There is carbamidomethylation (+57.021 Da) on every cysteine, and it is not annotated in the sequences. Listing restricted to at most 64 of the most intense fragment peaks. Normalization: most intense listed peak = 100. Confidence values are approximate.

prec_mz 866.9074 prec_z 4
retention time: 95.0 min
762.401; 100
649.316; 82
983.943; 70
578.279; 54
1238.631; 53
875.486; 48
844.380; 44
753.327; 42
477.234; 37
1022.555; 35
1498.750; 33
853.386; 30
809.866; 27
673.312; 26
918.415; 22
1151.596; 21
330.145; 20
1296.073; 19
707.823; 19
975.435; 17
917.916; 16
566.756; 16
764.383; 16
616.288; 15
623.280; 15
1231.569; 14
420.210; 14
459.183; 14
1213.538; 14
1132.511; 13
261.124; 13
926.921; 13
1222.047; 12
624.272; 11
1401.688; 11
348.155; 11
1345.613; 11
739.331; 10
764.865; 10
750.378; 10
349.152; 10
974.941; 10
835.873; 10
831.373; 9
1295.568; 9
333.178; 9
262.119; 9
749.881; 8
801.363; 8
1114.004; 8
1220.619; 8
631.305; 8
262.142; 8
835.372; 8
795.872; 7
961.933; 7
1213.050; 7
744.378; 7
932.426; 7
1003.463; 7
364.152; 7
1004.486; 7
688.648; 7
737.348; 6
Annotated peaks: y2 = 262.142, y3 = 333.178, y4 = 420.210, y5 = 477.234, y6 = 578.279, y7 = 649.316, y8 = 762.401, y9 = 875.486, y10 = 1022.555, y11 = 1151.596, y12 = 1238.631, y13 = 1401.688, y14 = 1498.750, y14(2+) = 749.881, b6 = 623.280, b8 = 831.373, b9 = 932.426, b10 = 1003.463, b11 = 1132.511, b11(2+) = 566.756, b12 = 1231.569, b12(2+) = 616.288, b13 = 1345.613, b13(2+) = 673.312, b14(2+) = 753.327, b15(2+) = 809.866, b16(2+) = 853.386, b17(2+) = 926.921, b18(2+) = 983.943, b19(3+) = 688.648, b20(2+) = 1114.004, b22(2+) = 1222.047, b23(2+) = 1295.568, y7-H2O = 631.305, y12-H2O = 1220.619, b15-NH3(2+) = 801.363, b16-H2O(2+) = 844.380, b17-H2O(2+) = 917.916, b17-NH3(2+) = 918.415, b18-H2O(2+) = 974.941, b18-NH3(2+) = 975.435, int PY = 261.124, int FN = 262.119, int PYS-H2O = 330.145, int PYS = 348.155, int SFN = 349.152, int SEF = 364.152, int PYSEF = 624.272, int PYSEFI = 737.348, y14(2+)+i = 750.378, b23(2+)+i = 1296.073
Call: PSHSVDAHTAEVNCLSFNPYSEFILATGSADK, probability 99%
Mods: only the fixed ones
Formula: C151H226N40O52S
Error: +0.4 ppm
Bond coverage: 24 of 31
Protein: Histone-binding protein RBBP4 (RBBP4, Q09028)
Location: 265-296
Protein's organism: Homo sapiens
Observed mass: 3463.600 Da
Residues whose order the peaks leave open: P1-D6, A7-H8, D31-K32

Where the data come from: organism=Homo sapiens. Enzyme used for proteolysis: trypsin. Method used for fragmentation: HCD.